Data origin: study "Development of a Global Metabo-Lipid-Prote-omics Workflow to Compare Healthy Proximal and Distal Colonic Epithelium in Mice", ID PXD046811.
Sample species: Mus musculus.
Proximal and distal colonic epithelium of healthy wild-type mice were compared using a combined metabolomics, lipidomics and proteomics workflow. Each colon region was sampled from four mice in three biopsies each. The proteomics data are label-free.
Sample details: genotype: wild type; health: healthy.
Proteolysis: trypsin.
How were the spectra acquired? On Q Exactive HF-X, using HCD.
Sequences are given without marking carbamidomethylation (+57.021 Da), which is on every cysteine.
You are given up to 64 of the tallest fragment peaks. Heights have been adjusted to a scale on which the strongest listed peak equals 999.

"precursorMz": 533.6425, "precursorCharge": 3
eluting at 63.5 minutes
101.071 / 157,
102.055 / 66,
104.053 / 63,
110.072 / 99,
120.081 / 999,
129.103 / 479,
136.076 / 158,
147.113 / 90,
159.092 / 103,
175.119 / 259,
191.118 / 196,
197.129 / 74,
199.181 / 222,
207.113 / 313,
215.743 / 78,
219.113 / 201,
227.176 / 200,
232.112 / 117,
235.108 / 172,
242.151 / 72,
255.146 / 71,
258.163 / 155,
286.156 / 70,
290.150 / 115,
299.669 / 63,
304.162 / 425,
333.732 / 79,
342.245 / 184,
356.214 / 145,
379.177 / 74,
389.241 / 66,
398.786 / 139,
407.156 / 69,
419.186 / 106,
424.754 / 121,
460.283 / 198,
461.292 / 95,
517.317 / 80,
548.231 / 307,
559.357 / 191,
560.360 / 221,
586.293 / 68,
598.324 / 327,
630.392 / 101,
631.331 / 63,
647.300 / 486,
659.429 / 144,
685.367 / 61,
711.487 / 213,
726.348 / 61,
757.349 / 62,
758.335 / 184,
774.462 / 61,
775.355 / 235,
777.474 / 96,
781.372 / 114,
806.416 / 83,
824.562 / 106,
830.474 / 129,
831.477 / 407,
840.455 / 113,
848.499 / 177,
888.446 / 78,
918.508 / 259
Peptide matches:
1) KLKEVLLQVEDER: secure
Mods: none | Formula: C70H123N19O23 | Monoisotopic mass: 1597.9039 Da | Error: +1.1 ppm | Intensity explained: 24% | Bond coverage: 7 of 12 | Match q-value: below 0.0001 | Source protein: Myosin-11 (Myh11, O08638) | Position in protein: 1850-1862 | Order taken from the database: K1-L6
Identified fragments:
101.071: immonium Q
102.055: immonium E
175.119: y1
304.162: y2
379.177: y6-H2O++
419.186: y3
548.231: y4
647.300: y5
757.349: y6-H2O
758.335: y6-NH3
775.355: y6
824.562: b7
888.446: y7